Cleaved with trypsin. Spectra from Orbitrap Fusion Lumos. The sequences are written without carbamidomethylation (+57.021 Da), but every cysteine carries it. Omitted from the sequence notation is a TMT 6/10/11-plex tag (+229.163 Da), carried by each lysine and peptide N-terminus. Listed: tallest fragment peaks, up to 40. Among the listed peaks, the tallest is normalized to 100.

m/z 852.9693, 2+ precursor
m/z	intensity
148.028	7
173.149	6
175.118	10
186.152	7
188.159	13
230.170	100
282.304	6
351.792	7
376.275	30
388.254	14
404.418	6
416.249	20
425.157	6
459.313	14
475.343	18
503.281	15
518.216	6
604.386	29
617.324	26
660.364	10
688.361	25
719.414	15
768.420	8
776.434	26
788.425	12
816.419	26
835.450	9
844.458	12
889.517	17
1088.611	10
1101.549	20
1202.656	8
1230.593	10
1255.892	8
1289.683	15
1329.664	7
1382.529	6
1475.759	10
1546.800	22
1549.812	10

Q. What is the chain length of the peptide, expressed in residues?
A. 11 residues in total.

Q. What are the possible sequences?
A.
- WSNAQLGDEVK | 99%

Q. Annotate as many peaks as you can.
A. whole tag = 230.17; y1 = 376.28; y3 = 604.39; y5 = 776.43; b3 = 617.32; b5 = 816.42; b4 = 688.36; b1 = 416.25; b8 = 1101.55; y2 = 475.34; y6 = 889.52; b2 = 503.28; y4 = 719.41; y10 = 1289.68; a1 = 388.25; a5 = 788.43; prec-NH3²⁺ = 844.46; a4 = 660.36; y8 = 1088.61; b9 = 1230.59; y9 = 1202.66; b10 = 1329.66